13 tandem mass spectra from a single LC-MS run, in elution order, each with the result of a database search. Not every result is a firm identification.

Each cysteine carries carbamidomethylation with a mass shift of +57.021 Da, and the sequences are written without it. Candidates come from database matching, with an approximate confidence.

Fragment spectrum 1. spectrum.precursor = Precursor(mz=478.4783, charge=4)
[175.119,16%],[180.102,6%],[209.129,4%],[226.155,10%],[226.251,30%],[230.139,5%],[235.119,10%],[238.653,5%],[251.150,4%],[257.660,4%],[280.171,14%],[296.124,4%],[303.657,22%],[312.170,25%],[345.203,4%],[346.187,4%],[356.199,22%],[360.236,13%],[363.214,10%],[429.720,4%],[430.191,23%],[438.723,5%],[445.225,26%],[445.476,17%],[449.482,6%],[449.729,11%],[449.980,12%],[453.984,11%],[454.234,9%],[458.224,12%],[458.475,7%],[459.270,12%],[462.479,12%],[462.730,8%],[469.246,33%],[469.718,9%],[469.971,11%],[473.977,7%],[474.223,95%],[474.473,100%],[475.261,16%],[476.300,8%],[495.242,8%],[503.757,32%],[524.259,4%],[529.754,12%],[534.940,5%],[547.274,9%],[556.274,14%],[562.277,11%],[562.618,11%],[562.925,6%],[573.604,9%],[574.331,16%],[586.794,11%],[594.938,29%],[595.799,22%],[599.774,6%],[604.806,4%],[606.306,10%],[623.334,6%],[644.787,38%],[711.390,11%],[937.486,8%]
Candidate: KPHLM[+15.9949]PSS[+79.9663]PEHVDGKR (0.98)
Peak identities:
ion	m/z
y1	175.119
b2-NH3	209.129
b2	226.155
b4-NH3²⁺	230.139
PH internal	235.119
b4²⁺	238.653
HL internal	251.150
b5-NH3²⁺	303.657
b5²⁺	312.170
b3-H2O	345.203
b3-NH3	346.187
y6²⁺	356.199
y3	360.236
b3	363.214
y11³⁺	430.191
b8-H3PO4²⁺	438.723
prec-H3PO4⁴⁺	453.984
prec-H3PO4⁴⁺ iso1	454.234
b4-NH3	459.270
prec-CH4SO⁴⁺	462.479
prec-CH4SO⁴⁺ iso1	462.730
y8²⁺	469.246
prec-H2O⁴⁺	473.977
prec-NH3⁴⁺	474.223
prec-NH3⁴⁺ iso1	474.473
y4	475.261
b4	476.300
PHLM[+15.9949] internal	495.242
y9-H3PO4²⁺	503.757
y10-H3PO4²⁺	547.274
y5	574.331
y15³⁺	594.938
y11-H3PO4²⁺	595.799
b5-NH3	606.306
b5	623.334
y11²⁺	644.787
y6	711.390
y8	937.486

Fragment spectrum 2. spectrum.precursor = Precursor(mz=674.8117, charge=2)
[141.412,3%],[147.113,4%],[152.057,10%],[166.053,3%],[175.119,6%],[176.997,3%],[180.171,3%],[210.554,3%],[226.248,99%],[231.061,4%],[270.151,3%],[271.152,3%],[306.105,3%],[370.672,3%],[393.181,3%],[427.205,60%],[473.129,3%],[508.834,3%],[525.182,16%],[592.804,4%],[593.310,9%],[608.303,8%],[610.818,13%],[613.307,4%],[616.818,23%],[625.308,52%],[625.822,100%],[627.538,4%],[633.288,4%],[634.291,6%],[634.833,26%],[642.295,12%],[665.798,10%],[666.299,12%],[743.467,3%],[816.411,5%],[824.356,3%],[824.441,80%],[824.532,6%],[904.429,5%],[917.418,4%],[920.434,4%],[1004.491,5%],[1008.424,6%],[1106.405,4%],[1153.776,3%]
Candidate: NRSS[+79.9663]PPPPGGFR (0.85); alternatively NRS[+79.9663]SPPPPGGFR (0.05)
Localization is not certain.
Peak identities for the leading candidate:
ion	m/z
y1	175.119
b2	271.152
b4-H3PO4	427.205
b4	525.182
y6-NH3	613.307
prec-H3PO4²⁺	625.822
prec-H2O²⁺	665.798
prec-NH3²⁺	666.299
y8	824.441

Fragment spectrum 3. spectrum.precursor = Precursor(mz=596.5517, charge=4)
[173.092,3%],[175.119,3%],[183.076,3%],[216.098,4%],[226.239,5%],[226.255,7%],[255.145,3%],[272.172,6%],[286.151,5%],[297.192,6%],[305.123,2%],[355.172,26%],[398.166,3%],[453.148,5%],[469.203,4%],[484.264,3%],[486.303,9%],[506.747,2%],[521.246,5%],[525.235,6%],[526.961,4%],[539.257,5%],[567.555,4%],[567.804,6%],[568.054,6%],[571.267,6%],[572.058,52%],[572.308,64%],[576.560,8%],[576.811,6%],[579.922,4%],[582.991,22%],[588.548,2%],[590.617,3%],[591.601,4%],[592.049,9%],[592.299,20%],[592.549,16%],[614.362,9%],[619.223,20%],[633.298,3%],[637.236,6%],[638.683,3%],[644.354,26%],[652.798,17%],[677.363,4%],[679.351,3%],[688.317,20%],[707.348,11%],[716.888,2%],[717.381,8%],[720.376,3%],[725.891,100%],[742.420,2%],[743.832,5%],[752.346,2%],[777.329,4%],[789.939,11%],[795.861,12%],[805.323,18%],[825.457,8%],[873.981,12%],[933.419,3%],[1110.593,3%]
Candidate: RES[+79.9663]PSPAKPSRPSPSQQTIPR (0.99)
Peak identities:
ion	m/z
y1	175.119
SQ internal	216.098
y2-NH3	255.145
y2	272.172
b2	286.151
PAK internal	297.192
b3-H3PO4	355.172
b3	453.148
y13³⁺	484.264
y4	486.303
y14³⁺	526.961
b5-H3PO4	539.257
prec-H3PO4⁴⁺	572.058
prec-H3PO4⁴⁺ iso1	572.308
y16³⁺	582.991
b16³⁺	590.617
prec-H2O⁴⁺	592.049
prec-NH3⁴⁺	592.299
prec-NH3⁴⁺ iso1	592.549
y5	614.362
b5-H2O	619.223
b17³⁺	633.298
b5	637.236
y18³⁺	644.354
y12²⁺	677.363
b7-H3PO4	707.348
y13-H2O²⁺	716.888
y13-NH3²⁺	717.381
y13²⁺	725.891
y6	742.420
a7	777.329
y14²⁺	789.939
b7	805.323
y15²⁺	825.457
y16²⁺	873.981
b8	933.419
y10	1110.593

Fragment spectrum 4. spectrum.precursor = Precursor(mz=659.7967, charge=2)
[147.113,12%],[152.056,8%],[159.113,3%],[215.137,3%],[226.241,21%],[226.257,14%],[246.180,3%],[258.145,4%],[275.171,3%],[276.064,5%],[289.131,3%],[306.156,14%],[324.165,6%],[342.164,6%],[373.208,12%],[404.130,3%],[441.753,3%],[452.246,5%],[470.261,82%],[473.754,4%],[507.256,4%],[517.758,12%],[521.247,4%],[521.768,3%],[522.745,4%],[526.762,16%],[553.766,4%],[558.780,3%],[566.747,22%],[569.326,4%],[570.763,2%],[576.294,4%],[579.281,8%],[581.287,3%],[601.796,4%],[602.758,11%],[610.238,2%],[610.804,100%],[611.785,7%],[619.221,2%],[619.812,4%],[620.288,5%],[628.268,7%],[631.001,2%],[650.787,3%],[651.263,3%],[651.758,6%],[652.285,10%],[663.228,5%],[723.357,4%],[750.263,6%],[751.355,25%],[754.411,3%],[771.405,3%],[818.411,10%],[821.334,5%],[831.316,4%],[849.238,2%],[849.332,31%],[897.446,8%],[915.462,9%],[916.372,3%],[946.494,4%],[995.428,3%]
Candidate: SVHGS[+79.9663]AMVPPEK (0.85); alternatively S[+79.9663]VHGSAMVPPEK (0.15)
Localization is not certain.
Peak identities for the leading candidate:
ion	m/z
y1	147.113
a2	159.113
y2-H2O	258.145
b3-H2O	306.156
b3	324.165
y3	373.208
y4-H2O	452.246
y4	470.261
y10-H3PO4²⁺	517.758
b6-H3PO4	521.247
y10²⁺	566.747
y5	569.326
prec-H3PO4²⁺	610.804
b6	619.221
prec-H2O²⁺	650.787
b7-H3PO4	652.285
b7	750.263
b8-H3PO4	751.355
y7	771.405
a8	821.334
b8-H2O	831.316
b8	849.332
y9-H3PO4	897.446
y9	995.428

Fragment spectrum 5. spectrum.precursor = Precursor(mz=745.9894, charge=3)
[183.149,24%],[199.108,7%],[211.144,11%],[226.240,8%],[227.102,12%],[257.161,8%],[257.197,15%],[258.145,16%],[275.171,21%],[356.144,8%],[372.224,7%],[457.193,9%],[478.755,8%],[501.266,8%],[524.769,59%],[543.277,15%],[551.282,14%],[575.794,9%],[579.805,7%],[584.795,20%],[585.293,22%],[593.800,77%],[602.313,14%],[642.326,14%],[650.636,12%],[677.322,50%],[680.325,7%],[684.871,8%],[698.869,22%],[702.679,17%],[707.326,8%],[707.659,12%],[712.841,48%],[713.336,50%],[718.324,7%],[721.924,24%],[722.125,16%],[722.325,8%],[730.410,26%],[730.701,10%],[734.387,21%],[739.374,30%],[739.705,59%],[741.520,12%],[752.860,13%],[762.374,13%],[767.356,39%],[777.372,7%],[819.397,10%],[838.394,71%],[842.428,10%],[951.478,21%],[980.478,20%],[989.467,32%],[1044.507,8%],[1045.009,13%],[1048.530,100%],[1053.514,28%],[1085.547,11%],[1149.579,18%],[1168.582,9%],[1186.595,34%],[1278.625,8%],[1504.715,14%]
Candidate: S[+79.9663]TDSQNVAPVQDHSLSDAER (0.60); alternatively STDS[+79.9663]QNVAPVQDHSLSDAER (0.15); alternatively ST[+79.9663]DSQNVAPVQDHSLSDAER (0.10)
Localization is not certain.
Peak identities for the leading candidate:
ion	m/z
y12²⁺	677.322
y13²⁺	712.841
prec-H3PO4³⁺	713.336
y14²⁺	762.374
y7	777.372
y15²⁺	819.397
Further peaks fit a co-eluting peptide: KKDETKPEETPIASEFEQK [z=3] - b2 257.197, y2 275.171, b3 372.224, b4 501.266, y4 551.282, b5 602.313, y5 680.325, b6 730.410, y6 767.356, y7 838.394, y8 951.478, y9 1048.530, b9 1085.547, y10 1149.579, b10 1186.595, y11 1278.625, y13 1504.715

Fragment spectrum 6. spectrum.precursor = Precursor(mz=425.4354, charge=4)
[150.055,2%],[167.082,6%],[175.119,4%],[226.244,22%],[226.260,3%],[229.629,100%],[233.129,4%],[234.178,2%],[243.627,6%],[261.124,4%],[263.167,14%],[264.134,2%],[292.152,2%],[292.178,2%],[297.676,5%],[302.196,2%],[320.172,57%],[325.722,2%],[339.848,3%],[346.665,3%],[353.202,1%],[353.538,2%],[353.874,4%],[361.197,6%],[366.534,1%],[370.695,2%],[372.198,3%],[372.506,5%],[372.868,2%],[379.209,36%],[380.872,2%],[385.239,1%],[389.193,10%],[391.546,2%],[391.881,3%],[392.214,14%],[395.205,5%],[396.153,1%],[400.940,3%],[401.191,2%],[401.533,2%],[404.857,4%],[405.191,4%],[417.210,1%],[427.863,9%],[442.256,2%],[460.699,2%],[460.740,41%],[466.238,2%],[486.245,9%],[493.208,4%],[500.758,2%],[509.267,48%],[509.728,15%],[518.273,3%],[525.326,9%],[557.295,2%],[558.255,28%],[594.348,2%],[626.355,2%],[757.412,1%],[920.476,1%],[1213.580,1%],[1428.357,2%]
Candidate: RYS[+79.9663]PPYYS[+79.9663]PPRR (0.99)
Peak identities:
ion	m/z
y1	175.119
PY-CO internal	233.129
b4-H3PO4²⁺	243.627
PY internal	261.124
y4²⁺	263.167
b5-H3PO4²⁺	292.152
a2	292.178
y5-H3PO4²⁺	297.676
b2	320.172
y5²⁺	346.665
y8³⁺	372.506
y6-H3PO4²⁺	379.209
b3-H3PO4	389.193
prec-H3PO4⁴⁺	400.940
prec-H3PO4⁴⁺ iso1	401.191
y9³⁺	404.857
y9³⁺ iso1	405.191
y7-H3PO4²⁺	460.740
b4-H3PO4	486.245
y8-H3PO4²⁺	509.267
y7²⁺	509.728
y4	525.326
y8²⁺	558.255
y5-H3PO4	594.348
y6-H3PO4	757.412
y7-H3PO4	920.476

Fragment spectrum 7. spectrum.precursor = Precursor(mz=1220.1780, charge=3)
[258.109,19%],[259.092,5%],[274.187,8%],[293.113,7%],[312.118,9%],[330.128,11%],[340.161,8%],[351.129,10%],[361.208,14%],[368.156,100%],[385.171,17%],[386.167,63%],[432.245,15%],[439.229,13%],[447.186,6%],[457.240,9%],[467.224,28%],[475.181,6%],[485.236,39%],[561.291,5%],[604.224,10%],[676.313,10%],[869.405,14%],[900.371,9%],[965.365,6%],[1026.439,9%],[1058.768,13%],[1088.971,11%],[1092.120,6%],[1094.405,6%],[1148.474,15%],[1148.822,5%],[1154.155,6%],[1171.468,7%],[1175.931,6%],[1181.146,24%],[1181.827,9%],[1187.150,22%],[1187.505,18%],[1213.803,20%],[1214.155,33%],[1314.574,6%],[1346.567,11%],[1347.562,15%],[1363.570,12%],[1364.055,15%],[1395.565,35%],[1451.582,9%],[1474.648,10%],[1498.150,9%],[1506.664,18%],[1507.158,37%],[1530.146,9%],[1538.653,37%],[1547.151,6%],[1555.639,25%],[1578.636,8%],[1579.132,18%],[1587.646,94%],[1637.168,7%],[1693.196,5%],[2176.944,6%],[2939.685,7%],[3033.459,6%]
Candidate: EQQVPSAEPGEYS[+79.9663]PM[+15.9949]PHHSSLSTSM[+15.9949]GPSSYEGR (0.60)
Peak identities:
ion	m/z
b2	258.109
EY internal	293.113
b3-H2O	368.156
PSAE internal	385.171
b3	386.167
PGEY internal	447.186
a4	457.240
b4-H2O	467.224
b4	485.236
b8	869.405
y20²⁺	1088.971
y11	1187.505
y25-H3PO4²⁺	1346.567
y25-CH4SO²⁺	1363.570
y25²⁺	1395.565
y26-NH3²⁺	1451.582
y14	1474.648
y29-H3PO4²⁺	1538.653
y29-CH4SO²⁺	1555.639
y29-H2O²⁺	1578.636
y29-NH3²⁺	1579.132
y29²⁺	1587.646
y30²⁺	1637.168
y20	2176.944

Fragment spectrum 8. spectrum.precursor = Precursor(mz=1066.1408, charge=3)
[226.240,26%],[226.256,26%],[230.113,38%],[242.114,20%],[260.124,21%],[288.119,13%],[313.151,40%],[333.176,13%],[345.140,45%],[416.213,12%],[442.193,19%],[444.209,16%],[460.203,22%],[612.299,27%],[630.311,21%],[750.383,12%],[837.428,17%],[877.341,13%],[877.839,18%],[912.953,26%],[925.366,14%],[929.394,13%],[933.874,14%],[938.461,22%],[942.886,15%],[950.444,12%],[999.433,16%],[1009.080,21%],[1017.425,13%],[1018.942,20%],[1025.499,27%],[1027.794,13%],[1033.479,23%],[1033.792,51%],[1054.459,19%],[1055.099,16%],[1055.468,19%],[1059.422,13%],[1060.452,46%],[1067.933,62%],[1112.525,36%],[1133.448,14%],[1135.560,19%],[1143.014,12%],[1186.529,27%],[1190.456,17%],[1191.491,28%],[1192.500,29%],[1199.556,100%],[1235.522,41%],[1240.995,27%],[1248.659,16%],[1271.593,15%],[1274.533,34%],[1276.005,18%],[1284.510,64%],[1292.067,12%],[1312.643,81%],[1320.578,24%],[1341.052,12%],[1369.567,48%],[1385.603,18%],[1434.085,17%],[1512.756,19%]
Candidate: TQDVEM[+15.9949]KDNNT[+79.9663]PSQSIISSSTSTM[+15.9949]QNLK (0.98)
Peak identities:
ion	m/z
b2	230.113
PSQ internal	313.151
b3	345.140
a4	416.213
b4	444.209
y6	750.383
b15-H2O²⁺	877.341
b15-NH3²⁺	877.839
y17²⁺	912.953
b16-H2O²⁺	933.874
y8	938.461
b16²⁺	942.886
b17-H3PO4²⁺	950.444
b17²⁺	999.433
y9	1025.499
prec-H3PO4³⁺	1033.479
y10	1112.525
y11-CH4SO	1135.560
b10	1191.491
b10 iso1	1192.500
y11	1199.556
b23²⁺	1274.533
y12	1312.643
y14	1512.756

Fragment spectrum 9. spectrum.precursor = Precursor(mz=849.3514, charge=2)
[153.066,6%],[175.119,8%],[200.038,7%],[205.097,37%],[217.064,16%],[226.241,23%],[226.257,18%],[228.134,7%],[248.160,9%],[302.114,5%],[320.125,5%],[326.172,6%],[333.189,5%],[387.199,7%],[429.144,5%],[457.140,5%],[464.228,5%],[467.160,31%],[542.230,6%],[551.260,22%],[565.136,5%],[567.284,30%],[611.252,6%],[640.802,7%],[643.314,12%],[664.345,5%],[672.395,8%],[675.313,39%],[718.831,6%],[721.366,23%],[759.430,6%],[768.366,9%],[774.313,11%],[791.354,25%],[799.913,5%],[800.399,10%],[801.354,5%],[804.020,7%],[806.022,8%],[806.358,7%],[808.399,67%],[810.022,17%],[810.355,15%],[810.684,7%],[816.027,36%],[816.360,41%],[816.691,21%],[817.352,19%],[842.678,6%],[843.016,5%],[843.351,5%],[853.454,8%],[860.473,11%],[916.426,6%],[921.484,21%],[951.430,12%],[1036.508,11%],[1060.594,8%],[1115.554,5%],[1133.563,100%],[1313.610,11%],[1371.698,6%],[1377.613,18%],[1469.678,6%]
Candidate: YSS[+79.9663]M[+15.9949]PDISGLSMSAR (0.90); alternatively YS[+79.9663]SM[+15.9949]PDISGLSMSAR (0.05)
Localization is not certain.
Peak identities for the leading candidate:
ion	m/z
y1	175.119
b3-H3PO4	320.125
PDI internal	326.172
y3	333.189
y4	464.228
b4-H3PO4	467.160
y5	551.260
b4	565.136
y11²⁺	567.284
y12²⁺	640.802
y6	664.345
y13-H3PO4²⁺	675.313
y14-H3PO4²⁺	718.831
y7	721.366
y8	808.399
prec-CH4SO²⁺	817.352
y9	921.484
y10	1036.508
y11-H2O	1115.554
y11	1133.563

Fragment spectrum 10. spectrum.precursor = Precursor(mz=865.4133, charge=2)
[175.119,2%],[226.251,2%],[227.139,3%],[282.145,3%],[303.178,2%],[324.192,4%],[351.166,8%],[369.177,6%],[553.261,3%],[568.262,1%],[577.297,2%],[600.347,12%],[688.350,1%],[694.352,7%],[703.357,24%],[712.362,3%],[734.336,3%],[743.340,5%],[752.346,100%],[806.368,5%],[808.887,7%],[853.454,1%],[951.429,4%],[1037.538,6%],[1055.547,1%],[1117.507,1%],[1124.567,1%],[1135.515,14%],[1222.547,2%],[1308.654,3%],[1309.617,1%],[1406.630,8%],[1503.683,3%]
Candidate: [+42.0106]-ALPPSSPSPSS[+79.9663]PSLQR (0.80); alternatively [+42.0106]-ALPPSSPSPS[+79.9663]SPSLQR (0.15)
Localization is not certain.
Peak identities for the leading candidate:
ion	m/z
y1	175.119
b2	227.139
PPS internal	282.145
y2	303.178
b3	324.192
PPSS internal	369.177
PPSSPS internal	553.261
y10²⁺	568.262
b6-H2O	577.297
y5	600.347
y14-H3PO4²⁺	703.357
y14-H2O²⁺	743.340
y14²⁺	752.346
y15²⁺	808.887
y8-H3PO4	853.454
y8	951.429
y10-H3PO4	1037.538
y10-H2O	1117.507
y11-H3PO4	1124.567
y10	1135.515
y11	1222.547
y13-H3PO4	1308.654
y13	1406.630
y14	1503.683

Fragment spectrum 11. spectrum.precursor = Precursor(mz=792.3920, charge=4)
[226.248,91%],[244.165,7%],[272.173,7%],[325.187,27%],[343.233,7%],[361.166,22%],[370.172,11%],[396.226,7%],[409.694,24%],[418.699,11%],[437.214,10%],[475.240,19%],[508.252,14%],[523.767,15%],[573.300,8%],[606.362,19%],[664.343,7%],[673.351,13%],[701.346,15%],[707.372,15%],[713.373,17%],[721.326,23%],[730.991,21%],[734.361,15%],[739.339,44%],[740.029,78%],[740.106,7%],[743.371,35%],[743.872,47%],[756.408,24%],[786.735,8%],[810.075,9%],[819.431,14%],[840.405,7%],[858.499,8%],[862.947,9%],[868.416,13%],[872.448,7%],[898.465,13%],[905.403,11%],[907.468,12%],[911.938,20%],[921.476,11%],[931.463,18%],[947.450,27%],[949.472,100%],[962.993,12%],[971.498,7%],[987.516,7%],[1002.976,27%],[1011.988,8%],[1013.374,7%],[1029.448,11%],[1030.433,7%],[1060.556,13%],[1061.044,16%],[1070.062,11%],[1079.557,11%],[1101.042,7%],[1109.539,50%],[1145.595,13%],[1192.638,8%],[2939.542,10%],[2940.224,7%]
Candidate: HDAIASGSPLPVQASGS[+79.9663]PLSVQASKPADSSPK (0.85)
Peak identities:
ion	m/z
y2	244.165
PVQ internal	325.187
b8-H2O²⁺	361.166
b8²⁺	370.172
PVQA internal	396.226
b9-H2O²⁺	409.694
b9²⁺	418.699
b4	437.214
b10²⁺	475.240
b5	508.252
b11²⁺	523.767
b12²⁺	573.300
PLPVQA internal	606.362
y7	701.346
b8-H2O	721.326
b8	739.339
y22³⁺	740.029
y15²⁺	756.408
y24³⁺	810.075
y17-H3PO4²⁺	819.431
y18-H3PO4²⁺	862.947
y17²⁺	868.416
y9-H2O	898.465
y18²⁺	911.938
a10	921.476
b10-H2O	931.463
y19²⁺	947.450
b10	949.472
y10	987.516
y20-NH3²⁺	1002.976
y22-H3PO4²⁺	1060.556
y22²⁺	1109.539
b12	1145.595

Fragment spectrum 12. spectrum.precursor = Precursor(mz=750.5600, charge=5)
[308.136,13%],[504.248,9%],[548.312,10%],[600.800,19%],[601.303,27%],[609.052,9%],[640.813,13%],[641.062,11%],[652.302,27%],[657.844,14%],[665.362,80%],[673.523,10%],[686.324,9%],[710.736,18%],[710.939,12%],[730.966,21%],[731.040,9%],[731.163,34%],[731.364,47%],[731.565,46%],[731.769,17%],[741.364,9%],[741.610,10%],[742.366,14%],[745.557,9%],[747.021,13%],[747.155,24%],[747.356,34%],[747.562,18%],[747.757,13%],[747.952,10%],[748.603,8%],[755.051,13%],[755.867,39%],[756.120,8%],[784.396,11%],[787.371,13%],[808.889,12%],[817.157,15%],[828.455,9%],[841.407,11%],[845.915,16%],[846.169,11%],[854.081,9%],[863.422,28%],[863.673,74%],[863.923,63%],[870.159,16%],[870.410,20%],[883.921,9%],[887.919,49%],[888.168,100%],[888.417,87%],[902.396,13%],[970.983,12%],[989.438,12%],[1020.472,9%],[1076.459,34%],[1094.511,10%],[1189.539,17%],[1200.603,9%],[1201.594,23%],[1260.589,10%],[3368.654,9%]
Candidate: S[+79.9663]IADMIQRPHSAGNRPIAQDIHAISSDTSSEHAR (0.85); alternatively SIADMIQRPHS[+79.9663]AGNRPIAQDIHAISSDTSSEHAR (0.05)
Localization is not certain.
Peak identities for the leading candidate:
ion	m/z
y14³⁺	504.248
y6	686.324
prec-H3PO4⁵⁺	730.966
y20³⁺	731.040
prec-H3PO4⁵⁺ iso1	731.163
prec-H3PO4⁵⁺ iso2	731.364
prec-H3PO4⁵⁺ iso3	731.565
b7-H3PO4	741.364
b20³⁺	747.021
prec-NH3⁵⁺	747.155
y14-NH3²⁺	747.356
y14²⁺	755.867
y7	787.371
b23³⁺	854.081
y8	902.396
y9	989.438
y10	1076.459
y11	1189.539
y12	1260.589

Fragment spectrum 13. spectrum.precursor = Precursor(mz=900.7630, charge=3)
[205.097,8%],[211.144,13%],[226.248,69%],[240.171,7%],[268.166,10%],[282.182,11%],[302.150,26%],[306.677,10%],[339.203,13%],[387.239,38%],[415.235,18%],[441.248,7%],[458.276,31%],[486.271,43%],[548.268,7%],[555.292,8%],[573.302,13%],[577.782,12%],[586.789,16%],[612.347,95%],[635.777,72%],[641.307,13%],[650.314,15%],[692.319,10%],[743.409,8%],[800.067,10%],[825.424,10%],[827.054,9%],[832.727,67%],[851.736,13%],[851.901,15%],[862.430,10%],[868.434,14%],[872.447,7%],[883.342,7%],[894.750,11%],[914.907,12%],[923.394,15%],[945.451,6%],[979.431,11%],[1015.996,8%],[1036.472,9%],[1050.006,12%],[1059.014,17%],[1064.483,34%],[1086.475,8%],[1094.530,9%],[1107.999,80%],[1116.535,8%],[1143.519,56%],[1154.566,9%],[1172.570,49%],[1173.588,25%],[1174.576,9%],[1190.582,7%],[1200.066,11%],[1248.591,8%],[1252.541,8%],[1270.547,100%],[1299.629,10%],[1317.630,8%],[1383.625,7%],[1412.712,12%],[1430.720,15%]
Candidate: FGPLASGLENETTLPSYGSS[+79.9663]PPRDK (0.75); alternatively FGPLASGLENETTLPSYGS[+79.9663]SPPRDK (0.10)
Localization is not certain.
Peak identities for the leading candidate:
ion	m/z
b2	205.097
PL internal	211.144
GPL internal	268.166
PLA internal	282.182
b3	302.150
y5²⁺	306.677
GPLA internal	339.203
a4	387.239
b4	415.235
a5	458.276
b5	486.271
b6-H2O	555.292
b6	573.302
y11-H3PO4²⁺	586.789
y5	612.347
y11²⁺	635.777
y12²⁺	692.319
b8	743.409
y8-H3PO4	825.424
y23³⁺	832.727
y24³⁺	851.736
b9	872.447
prec-H2O³⁺	894.750
y16²⁺	914.907
y8	923.394
y17²⁺	979.431
y20-H3PO4²⁺	1059.014
y19²⁺	1064.483
y21-H3PO4²⁺	1094.530
y20²⁺	1107.999
y21²⁺	1143.519
y11-H3PO4	1172.570
y22²⁺	1200.066
y23²⁺	1248.591
y11-H2O	1252.541
y11	1270.547
b13-H2O	1299.629
b13	1317.630
y12	1383.625
b14-H2O	1412.712
b14	1430.720

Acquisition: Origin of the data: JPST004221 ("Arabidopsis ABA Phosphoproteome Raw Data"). The sample material stems from Arabidopsis thaliana. Sample conditions: strain: Col-0; genotype: wild type; material: root; treatment: abscisic acid (ABA); dose: 50 µM; time: 0 min; extract: phosphopeptide enrichment (HAMMOC). The sample was digested using trypsin. MS2 spectra: HCD, acquired on Q Exactive.